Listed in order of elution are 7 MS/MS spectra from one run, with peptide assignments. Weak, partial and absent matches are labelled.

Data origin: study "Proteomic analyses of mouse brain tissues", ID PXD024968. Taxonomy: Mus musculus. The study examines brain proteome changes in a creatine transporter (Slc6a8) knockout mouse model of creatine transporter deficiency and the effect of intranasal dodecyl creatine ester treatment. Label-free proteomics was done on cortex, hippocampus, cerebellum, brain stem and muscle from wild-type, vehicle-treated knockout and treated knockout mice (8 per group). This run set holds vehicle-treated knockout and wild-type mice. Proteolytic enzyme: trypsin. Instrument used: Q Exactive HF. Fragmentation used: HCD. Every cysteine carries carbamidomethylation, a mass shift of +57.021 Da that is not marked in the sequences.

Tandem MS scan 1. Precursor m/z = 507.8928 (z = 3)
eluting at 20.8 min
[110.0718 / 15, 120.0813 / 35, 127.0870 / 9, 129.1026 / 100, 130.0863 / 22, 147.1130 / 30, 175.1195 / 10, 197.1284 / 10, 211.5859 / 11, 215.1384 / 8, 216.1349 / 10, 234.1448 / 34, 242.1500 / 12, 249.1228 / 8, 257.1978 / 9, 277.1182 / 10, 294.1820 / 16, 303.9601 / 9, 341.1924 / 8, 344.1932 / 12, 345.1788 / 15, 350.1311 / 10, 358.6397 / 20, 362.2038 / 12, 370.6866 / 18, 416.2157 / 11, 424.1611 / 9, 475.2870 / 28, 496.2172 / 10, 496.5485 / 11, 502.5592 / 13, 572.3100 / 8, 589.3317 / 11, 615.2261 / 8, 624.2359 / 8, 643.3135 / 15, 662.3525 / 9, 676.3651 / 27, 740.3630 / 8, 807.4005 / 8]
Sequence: KKEFEMSNLQSK with an iron(III) ion in place of three protons (+52.911 Da); the site is not settled
Conf.: good
Fragment matches:
120.0813 Imm-F
129.1026 b2++
130.0863 y1-NH3
147.1130 y1
216.1349 y2-H2O
234.1448 y2
242.1500 LQ internal
249.1228 FE-CO internal
257.1978 b2
277.1182 FE internal
344.1932 y3-H2O
345.1788 y3-NH3
362.2038 y3
475.2870 y4
572.3100 y5-NH3
589.3317 y5
624.2359 y10-H2O++
676.3651 y6
807.4005 y7

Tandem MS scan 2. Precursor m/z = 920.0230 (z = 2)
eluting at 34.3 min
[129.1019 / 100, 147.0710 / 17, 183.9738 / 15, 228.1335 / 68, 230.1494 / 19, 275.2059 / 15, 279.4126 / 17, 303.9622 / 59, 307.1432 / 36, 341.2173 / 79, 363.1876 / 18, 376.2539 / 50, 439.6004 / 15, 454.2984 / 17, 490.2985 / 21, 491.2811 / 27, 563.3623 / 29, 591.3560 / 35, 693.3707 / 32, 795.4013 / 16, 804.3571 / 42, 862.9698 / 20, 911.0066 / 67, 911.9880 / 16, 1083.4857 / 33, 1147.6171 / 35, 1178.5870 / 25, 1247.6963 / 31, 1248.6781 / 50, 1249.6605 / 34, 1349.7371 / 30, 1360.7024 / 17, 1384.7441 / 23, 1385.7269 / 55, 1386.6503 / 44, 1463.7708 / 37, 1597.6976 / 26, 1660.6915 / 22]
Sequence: VQLLHTQNTSLIN[Deamidated]TKK
Conf.: good
Fragment matches:
129.1019 y1-H2O
228.1335 b2
230.1494 TK internal
275.2059 y2
341.2173 b3
376.2539 y3
454.2984 b4
491.2811 y4
563.3623 a5
591.3560 b5
693.3707 y12++
911.0066 precursor-H2O++
1147.6171 y10
1248.6781 y11
1385.7269 y12
1463.7708 b13

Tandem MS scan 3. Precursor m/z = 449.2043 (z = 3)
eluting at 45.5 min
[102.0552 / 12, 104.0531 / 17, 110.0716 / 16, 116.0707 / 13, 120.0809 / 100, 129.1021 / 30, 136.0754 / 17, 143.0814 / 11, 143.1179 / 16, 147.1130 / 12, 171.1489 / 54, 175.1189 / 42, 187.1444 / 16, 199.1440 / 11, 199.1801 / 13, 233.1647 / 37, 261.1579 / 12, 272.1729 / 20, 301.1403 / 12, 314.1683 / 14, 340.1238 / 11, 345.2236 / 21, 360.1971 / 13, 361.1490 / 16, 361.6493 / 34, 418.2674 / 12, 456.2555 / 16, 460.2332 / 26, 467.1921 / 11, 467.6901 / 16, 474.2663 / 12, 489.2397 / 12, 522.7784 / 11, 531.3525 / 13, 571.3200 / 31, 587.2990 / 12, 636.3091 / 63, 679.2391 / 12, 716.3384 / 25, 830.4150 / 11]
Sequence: VVDVPDPPEAVR with an iron(III) ion in place of three protons (+52.911 Da) (unlocalised)
Conf.: good
Fragment matches:
102.0552 Imm-E
171.1489 a2
175.1189 y1
199.1440 b2
314.1683 b3
345.2236 y3
456.2555 y4-H2O
474.2663 y4
571.3200 y5

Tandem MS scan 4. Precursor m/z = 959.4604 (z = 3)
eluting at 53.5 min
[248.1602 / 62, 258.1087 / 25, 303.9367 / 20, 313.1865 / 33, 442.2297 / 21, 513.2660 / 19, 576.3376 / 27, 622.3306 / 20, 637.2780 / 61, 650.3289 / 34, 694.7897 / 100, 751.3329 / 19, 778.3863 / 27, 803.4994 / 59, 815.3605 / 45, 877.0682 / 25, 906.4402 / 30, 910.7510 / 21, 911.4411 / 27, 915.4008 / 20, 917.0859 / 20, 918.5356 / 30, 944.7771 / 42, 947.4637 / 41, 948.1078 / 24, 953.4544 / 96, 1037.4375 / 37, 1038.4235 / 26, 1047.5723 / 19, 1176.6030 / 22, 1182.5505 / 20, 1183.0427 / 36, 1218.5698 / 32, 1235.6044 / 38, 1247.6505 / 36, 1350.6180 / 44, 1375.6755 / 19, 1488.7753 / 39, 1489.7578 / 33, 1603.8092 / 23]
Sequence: ALQEAHQQTLDDLQAEEDKVNTLTK plus a potassium ion in place of a proton (+37.956 Da), site not determined
Conf.: good
Fragment matches:
248.1602 y2
258.1087 QE internal
313.1865 b3
442.2297 b4
513.2660 b5
576.3376 y5
622.3306 a6
637.2780 b11++
650.3289 b6
694.7897 b12++
751.3329 b13++
778.3863 b7
803.4994 y7
815.3605 b14++
906.4402 b8
915.4008 b16++
918.5356 y8
953.4544 precursor-H2O+++
1037.4375 b18++
1047.5723 y9
1176.6030 y10
1182.5505 y20++
1183.0427 y20++ M+1
1247.6505 y11
1488.7753 y13
1603.8092 y14

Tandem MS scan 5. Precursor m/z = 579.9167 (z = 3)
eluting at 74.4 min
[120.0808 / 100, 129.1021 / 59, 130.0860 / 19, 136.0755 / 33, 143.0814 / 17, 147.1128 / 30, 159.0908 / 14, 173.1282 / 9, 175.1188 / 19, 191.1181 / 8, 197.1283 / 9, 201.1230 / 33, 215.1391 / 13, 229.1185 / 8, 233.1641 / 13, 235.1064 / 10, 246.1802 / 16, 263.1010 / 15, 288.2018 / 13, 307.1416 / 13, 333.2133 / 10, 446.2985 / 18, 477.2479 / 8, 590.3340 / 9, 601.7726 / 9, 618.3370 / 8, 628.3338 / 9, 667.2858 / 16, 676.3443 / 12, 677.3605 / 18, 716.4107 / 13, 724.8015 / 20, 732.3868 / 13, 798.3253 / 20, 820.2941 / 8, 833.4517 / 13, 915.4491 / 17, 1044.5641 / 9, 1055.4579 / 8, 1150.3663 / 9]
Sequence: AAFDMFDADGGGDISVK, carrying a sodium ion in place of a proton (+21.982 Da) at an undetermined site
Conf.: good
Fragment matches:
120.0808 Imm-F
129.1021 y1-H2O
130.0860 y1-NH3
143.0814 b2
147.1128 y1
173.1282 IS-CO internal
201.1230 IS internal
215.1391 y4-NH3++
229.1185 DI internal
235.1064 FD-CO internal
246.1802 y2
263.1010 FD internal
333.2133 y3
446.2985 y4
601.7726 y12++
618.3370 y6
667.2858 y13++
724.8015 y14++
732.3868 y8
798.3253 y15++
820.2941 b7
1055.4579 y11

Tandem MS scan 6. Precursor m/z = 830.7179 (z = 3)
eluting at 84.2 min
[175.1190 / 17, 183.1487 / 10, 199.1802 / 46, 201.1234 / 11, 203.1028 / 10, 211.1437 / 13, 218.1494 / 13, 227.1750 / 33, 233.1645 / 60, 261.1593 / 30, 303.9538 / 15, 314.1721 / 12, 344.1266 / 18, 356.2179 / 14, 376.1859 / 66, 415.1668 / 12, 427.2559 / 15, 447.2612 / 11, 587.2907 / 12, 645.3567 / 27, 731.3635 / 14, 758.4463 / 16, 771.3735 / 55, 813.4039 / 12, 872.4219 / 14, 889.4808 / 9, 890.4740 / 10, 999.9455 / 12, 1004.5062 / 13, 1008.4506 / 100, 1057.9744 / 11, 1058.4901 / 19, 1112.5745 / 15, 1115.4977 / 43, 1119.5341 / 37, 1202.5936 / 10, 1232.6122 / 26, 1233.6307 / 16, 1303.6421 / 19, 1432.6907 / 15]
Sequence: FIDVPTLCEMLNYTPSPSNNR and a sodium ion in place of a proton (+21.982 Da), position not fixed by the fragments
Conf.: tentative
Fragment matches:
175.1190 y1
233.1645 a2
261.1593 b2
376.1859 b3
587.2907 y5
771.3735 y7
872.4219 y8
999.9455 y17-NH3++
1008.4506 y17++
1057.9744 y18++
1115.4977 y19++

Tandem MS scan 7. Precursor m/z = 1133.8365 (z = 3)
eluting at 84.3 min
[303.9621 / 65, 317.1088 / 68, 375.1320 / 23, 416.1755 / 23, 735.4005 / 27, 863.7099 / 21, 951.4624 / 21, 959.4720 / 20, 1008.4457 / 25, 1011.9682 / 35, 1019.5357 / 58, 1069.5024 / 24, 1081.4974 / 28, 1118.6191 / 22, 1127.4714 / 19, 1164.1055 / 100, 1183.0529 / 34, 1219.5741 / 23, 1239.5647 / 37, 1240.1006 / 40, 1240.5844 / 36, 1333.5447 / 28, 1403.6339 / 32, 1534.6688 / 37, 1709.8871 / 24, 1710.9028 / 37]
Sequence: not identified